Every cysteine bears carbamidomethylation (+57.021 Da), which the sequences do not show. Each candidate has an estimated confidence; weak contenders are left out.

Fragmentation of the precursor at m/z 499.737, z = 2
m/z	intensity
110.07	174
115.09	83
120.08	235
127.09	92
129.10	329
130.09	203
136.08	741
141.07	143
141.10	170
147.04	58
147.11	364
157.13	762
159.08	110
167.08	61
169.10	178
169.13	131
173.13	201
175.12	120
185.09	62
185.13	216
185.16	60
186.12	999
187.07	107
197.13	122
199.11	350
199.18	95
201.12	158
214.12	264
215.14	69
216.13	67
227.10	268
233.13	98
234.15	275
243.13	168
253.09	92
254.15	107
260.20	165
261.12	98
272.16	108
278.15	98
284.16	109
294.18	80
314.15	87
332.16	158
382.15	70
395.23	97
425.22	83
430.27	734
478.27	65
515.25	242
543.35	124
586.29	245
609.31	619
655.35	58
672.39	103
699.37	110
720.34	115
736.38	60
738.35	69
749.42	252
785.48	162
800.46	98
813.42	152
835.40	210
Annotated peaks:
y1 +K 147.11
y2 +M 278.15
y3 +F 425.22
y5 +PS 609.31
y6 +E 738.35
y7 +P 835.40
b2 +YP 261.12
y1-H2O 129.10
y1-NH3 130.09
y6-H2O 720.34
a2 233.13
int PSF-H2O 314.15
int PSF 332.16
F immonium 120.08
Y immonium 136.08
Proposed sequence: YPEPSFMK (high)
Formula: C47H67N9O13S | Calculated mass: 997.4579 Da | Explained intensity: 29% | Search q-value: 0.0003 | Precursor neutral mass: 997.459 Da | Order taken from the database: P4-S5

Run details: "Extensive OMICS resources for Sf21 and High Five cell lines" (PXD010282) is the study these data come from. The study's record names Spodoptera frugiperda and Trichoplusia ni. Experimental condition: strain: Sf21; material: cells; extract: tryptic peptides, high pH reversed-phase prefractionated; method: MaxQuant Andromeda peak list, HCD FTMS. The digesting enzyme was trypsin. Fragment peaks have been charge-reduced to 1+ wherever their charge could be determined.